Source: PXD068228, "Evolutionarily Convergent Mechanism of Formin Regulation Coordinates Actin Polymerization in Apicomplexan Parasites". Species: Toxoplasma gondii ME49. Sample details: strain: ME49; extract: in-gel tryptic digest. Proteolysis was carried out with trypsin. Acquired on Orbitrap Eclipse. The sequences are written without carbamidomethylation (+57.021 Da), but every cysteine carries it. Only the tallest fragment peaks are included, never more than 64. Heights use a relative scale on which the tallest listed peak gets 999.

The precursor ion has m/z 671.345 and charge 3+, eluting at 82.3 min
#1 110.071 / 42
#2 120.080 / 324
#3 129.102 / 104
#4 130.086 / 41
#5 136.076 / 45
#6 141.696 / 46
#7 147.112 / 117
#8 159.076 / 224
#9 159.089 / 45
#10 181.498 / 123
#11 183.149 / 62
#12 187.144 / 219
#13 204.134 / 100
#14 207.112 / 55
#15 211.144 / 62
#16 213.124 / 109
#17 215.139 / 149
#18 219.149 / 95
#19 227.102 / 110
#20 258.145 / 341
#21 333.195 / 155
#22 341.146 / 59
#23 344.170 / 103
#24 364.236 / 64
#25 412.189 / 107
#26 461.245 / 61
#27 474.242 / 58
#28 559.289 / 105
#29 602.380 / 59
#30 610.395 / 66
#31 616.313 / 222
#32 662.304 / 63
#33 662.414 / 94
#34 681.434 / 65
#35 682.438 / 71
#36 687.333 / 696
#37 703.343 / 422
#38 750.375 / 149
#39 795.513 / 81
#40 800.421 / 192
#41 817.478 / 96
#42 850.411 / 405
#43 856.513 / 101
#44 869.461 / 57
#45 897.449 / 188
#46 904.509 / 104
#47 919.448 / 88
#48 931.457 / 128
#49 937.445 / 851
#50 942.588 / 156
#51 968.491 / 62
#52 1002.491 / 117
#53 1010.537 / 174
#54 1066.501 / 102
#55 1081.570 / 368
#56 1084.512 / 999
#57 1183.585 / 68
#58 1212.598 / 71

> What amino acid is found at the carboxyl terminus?
K, lysine.

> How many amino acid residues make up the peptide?
Number of residues: 17.

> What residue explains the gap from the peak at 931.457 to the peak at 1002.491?
Gap: 71.034 | Match: alanine (A) | Residue mass: 71.037

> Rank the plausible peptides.
#1 ILHEQEFLAMLPENAEK, probability 0.99

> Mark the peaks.
Imm-H at 110.071; Imm-F at 120.080; y1-H2O at 129.102; y1-NH3 at 130.086; y1 at 147.112; y2-H2O at 258.145; internal PEN at 341.146; y6^2 at 344.170; b3 at 364.236; y6 at 687.333; b6 at 750.375; y7 at 800.421; b7 at 897.449; y8 at 931.457; y9 at 1002.491; b8 at 1010.537; b9 at 1081.570; b10 at 1212.598
Probably mixed in: TGVFSFSGPEWK (2+, m/z 671.33): b2 at 159.076; y2 at 333.195; y4 at 559.289; y5 at 616.313; y6 at 703.343; y7 at 850.411; y8 at 937.445; y9 at 1084.512; y10 at 1183.585